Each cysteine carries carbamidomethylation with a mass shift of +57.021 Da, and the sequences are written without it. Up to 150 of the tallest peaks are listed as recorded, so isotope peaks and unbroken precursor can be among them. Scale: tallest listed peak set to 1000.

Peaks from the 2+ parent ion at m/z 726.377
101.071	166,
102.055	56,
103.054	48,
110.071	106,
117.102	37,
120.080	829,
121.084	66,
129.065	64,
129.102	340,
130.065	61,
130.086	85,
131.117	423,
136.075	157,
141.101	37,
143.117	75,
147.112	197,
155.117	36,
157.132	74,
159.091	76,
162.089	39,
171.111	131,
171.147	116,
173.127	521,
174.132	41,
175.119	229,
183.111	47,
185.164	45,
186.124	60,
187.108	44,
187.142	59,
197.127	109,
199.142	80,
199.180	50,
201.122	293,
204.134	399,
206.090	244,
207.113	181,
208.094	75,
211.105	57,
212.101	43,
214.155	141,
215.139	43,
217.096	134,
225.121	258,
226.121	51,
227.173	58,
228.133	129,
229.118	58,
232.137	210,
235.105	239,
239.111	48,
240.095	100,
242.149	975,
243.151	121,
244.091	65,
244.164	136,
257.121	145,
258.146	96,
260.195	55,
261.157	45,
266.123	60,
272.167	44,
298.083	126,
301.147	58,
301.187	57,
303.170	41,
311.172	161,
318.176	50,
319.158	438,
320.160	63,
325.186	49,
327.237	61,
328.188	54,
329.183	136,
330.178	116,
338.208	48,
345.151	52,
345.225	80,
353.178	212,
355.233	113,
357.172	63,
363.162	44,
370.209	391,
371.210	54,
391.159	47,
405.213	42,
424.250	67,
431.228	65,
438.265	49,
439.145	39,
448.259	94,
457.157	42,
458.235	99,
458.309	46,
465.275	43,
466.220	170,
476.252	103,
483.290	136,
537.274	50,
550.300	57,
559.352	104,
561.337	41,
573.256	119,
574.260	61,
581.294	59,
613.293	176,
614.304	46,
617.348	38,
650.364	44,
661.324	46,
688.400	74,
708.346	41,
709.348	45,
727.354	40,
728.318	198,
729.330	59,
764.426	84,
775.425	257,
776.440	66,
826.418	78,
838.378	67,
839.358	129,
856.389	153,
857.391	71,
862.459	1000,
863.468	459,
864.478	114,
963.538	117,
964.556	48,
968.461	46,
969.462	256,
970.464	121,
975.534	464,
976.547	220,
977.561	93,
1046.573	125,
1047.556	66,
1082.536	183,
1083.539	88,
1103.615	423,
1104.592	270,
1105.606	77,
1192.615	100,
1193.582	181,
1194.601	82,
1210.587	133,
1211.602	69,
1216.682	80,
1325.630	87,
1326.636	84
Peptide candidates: {"IQQLLQDFFN[Deamidated]GK": "98%"}
Modifications: deamidation on N10
Monoisotopic mass: 1450.7456 Da
Matched intensity: 37%
Cleavages seen: 10 of 11
Fragment matches: 101.071 is imm Q | 120.080 is imm F | 121.084 is imm F M+1 | 129.102 is y1-H2O | 130.086 is y1-NH3 | 147.112 is y1 | 186.124 is y2-H2O | 187.108 is y2-NH3 | 204.134 is y2 | 214.155 is a2 | 225.121 is b2-NH3 | 242.149 is b2 | 243.151 is b2 M+1 | 301.147 is y3-H2O | 319.158 is y3 | 320.160 is y3 M+1 | 353.178 is b3-NH3 | 355.233 is internal QLL | 357.172 is internal LQD | 370.209 is b3 | 371.210 is b3 M+1 | 391.159 is internal QDF | 465.275 is b4-H2O | 466.220 is y4 | 483.290 is b4 | 613.293 is y5 | 661.324 is y11-NH3++ | 728.318 is y6 | 838.378 is y7-H2O | 839.358 is y7-NH3 | 856.389 is y7 | 857.391 is y7 M+1 | 969.462 is y8 | 970.464 is y8 M+1 | 1082.536 is y9 | 1083.539 is y9 M+1 | 1192.615 is y10-H2O | 1193.582 is y10-NH3 | 1210.587 is y10

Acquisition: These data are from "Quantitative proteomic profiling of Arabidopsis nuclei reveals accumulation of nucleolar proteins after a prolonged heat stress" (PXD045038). The biological material was derived from Arabidopsis thaliana. Conditions of this sample: strain: Col-0; material: seedling nuclei; time: 15-day-old seedlings; medium: MS medium with 1% sucrose; extract: nuclear protein extract. The digesting enzyme was trypsin. Source instrument: Q Exactive Plus.